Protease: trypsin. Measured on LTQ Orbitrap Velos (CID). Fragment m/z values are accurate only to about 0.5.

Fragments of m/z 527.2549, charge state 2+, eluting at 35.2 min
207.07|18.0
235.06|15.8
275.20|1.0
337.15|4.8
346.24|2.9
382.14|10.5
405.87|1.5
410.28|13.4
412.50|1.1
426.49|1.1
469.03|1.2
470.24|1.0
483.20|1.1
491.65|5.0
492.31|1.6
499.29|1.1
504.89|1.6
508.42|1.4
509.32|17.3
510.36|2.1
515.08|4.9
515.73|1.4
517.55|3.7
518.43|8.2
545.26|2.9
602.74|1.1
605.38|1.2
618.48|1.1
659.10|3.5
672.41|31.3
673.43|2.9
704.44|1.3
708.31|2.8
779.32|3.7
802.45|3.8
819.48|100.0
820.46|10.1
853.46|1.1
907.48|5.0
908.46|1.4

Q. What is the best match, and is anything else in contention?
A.
1. AYFYYAQK, probability 0.99

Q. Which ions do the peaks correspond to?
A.
a2	207.07
b2	235.06
y2	275.20
y5^2	337.15
y3	346.24
b3	382.14
y6^2	410.28
y7^2	491.65
y4	509.32
y4 iso1	510.36
p-H2O^2	518.43
b4	545.26
y5	672.41
y5 iso1	673.43
b5	708.31
b6	779.32
y6-NH3	802.45
y6	819.48
y6 iso1	820.46
b7	907.48
b7 iso1	908.46

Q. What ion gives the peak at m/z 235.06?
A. That's b2 at m/z 235.06, in other words the first 2 residues (AY), charge 1+.

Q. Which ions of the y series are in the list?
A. y2, y3, y4, y5, y6 and y7.